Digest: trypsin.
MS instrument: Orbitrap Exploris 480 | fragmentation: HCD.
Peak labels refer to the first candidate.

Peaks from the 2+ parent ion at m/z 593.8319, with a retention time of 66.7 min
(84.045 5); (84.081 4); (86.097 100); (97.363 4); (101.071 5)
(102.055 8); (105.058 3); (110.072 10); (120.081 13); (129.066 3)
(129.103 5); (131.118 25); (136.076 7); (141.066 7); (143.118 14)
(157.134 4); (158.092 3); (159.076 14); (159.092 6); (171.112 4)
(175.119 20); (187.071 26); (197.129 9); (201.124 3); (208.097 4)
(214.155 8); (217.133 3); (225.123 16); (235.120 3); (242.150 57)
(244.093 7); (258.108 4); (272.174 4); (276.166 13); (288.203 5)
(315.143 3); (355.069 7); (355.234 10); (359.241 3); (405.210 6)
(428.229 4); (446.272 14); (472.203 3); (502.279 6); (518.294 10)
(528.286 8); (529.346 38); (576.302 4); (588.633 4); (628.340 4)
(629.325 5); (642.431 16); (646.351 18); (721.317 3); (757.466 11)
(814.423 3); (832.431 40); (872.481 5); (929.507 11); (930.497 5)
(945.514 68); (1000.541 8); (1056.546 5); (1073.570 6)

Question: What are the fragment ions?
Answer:
mz,ion
175.119,y1 +R
276.166,y2 +T
405.210,y3 +E
518.294,y4 +L
646.351,y5 +Q
832.431,y6 +W
945.514,y7 +L
1073.570,y8 +Q
242.150,b2 +IQ
355.234,b3 +L
158.092,y1-NH3
628.340,y5-H2O
629.325,y5-NH3
814.423,y6-H2O
1056.546,y8-NH3
528.286,y8-H2O 2+
225.123,b2-NH3
214.155,a2
315.143,int. WQ
428.229,int. QLW
84.045,Imm-E-H2O
86.097,Imm-L/I
101.071,Imm-Q
102.055,Imm-E
159.092,Imm-W

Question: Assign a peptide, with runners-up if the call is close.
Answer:
#1 IQLWQLETR (very high)

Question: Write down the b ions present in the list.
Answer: b2 and b3.

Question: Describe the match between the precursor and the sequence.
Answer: Calculation gives m/z 593.8326, hence an error of -1.1 ppm.

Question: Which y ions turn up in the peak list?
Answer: y1, y2, y3, y4, y5, y6, y7 and y8.

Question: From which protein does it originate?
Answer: Chaperone protein ClpB (clpB, A1AY35), residues 775 to 783.